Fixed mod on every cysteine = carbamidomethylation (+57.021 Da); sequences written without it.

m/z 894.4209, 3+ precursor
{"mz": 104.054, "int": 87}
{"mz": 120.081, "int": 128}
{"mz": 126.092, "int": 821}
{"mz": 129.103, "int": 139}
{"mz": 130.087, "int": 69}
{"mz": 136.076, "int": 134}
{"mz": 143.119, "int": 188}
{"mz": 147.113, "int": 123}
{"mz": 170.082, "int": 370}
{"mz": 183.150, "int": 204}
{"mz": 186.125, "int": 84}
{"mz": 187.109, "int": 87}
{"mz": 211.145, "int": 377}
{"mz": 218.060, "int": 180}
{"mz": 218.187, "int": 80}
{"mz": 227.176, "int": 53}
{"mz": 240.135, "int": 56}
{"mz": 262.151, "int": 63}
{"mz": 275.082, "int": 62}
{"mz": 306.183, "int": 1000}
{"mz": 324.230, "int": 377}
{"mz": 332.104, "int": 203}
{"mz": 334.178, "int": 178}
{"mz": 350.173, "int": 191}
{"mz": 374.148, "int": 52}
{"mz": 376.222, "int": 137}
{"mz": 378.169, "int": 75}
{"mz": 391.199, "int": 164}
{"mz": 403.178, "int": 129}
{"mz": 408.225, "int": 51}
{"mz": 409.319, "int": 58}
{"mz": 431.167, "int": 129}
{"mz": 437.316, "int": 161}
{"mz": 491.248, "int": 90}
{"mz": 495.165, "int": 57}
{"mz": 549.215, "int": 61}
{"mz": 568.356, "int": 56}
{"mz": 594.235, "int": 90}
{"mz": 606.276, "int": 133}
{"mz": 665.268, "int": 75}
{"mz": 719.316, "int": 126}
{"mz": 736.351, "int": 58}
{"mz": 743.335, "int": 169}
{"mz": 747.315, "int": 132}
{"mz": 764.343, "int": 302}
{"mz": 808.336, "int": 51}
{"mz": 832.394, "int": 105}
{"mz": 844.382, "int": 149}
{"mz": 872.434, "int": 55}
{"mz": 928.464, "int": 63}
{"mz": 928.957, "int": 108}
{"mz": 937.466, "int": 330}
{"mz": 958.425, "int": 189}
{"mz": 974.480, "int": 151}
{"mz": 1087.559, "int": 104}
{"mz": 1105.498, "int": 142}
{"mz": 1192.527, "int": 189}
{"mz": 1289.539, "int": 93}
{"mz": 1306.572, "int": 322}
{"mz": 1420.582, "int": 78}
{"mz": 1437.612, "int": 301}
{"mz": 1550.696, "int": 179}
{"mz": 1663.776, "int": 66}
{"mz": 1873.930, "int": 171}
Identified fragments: 147.113 is y1 +K | 376.222 is y3 +TQ | 491.248 is y4 +D | 606.276 is y5 +D | 743.335 is y6 +H | 844.382 is y7 +T | 958.425 is y8 +N | 1105.498 is y9 +F | 1192.527 is y10 +S | 1306.572 is y11 +N | 1437.612 is y12 +M | 719.316 is y12++ | 1550.696 is y13 +L | 1663.776 is y14 +L | 832.394 is y14++ | 1873.930 is y16 +PL | 937.466 is y16++ | 378.169 is b2 +K[Malonyl]Y | 808.336 is b6 | 129.103 is y1-H2O | 130.087 is y1-NH3 | 1289.539 is y11-NH3 | 1420.582 is y12-NH3 | 928.464 is y16-H2O++ | 928.957 is y16-NH3++ | 187.109 is a1 | 350.173 is a2 | 324.230 is internal PLL | 332.104 is internal GCN | 374.148 is internal CNV | 431.167 is internal GCNV | 437.316 is internal PLLL | 495.165 is internal YGCN | 568.356 is internal PLLLM | 104.054 is imm(M) | 120.081 is imm(F) | 136.076 is imm(Y)
Putative peptide: K[Malonyl]YGCNVPLLLMNSFNTHDDTQK (99%)
Elemental formula: C115H177N31O39S2 | Precursor mass error: +5.5 ppm | Matched intensity: 51% | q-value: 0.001

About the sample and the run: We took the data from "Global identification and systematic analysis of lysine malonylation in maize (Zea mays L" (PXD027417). The biological source of the sample is Zea mays. Urea extraction of leaf protein, TCA precipitation, trypsin digestion, high-pH reversed-phase fractionation, anti-malonyllysine antibody enrichment; EASY-nLC 1000 nanoLC with Q Exactive Plus, data-dependent MS/MS. The sample: strain: Qingnong-11; material: young leaves; time: four-leaf stage; setting: greenhouse, 25 °C; extract: anti-malonyllysine antibody enrichment of tryptic peptides. The protease used was trypsin. Run on Q Exactive Plus, fragmented with HCD.